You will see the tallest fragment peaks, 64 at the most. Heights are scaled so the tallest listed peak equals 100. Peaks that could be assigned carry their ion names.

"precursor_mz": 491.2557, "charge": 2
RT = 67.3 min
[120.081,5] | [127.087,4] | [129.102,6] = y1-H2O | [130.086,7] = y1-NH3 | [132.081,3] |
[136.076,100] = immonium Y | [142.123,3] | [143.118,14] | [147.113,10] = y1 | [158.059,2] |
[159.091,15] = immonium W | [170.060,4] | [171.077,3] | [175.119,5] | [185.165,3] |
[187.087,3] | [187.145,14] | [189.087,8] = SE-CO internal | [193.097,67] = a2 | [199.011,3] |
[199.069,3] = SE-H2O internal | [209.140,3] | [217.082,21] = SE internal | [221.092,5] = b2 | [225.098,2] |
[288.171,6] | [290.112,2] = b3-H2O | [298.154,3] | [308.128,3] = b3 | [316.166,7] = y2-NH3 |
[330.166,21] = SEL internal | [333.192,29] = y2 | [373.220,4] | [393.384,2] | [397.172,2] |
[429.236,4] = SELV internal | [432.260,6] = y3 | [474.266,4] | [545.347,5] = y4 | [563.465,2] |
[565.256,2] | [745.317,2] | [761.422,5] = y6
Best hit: GYSELVWK (confident)
Backbone bonds with an ion: 6 of 7 | Organism: Proteus mirabilis | Observed mass: 980.497 Da | Order taken from the database: G1-Y2

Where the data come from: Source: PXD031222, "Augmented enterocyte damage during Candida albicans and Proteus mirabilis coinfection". Species listed for the study: Candida albicans and Proteus mirabilis HI4320. Experimental condition: strain: HI4320; medium: KBM cell culture medium; treatment: none (unconditioned medium); time: 5 h. Proteins were proteolysed with trypsin. The spectra were recorded on Q Exactive HF.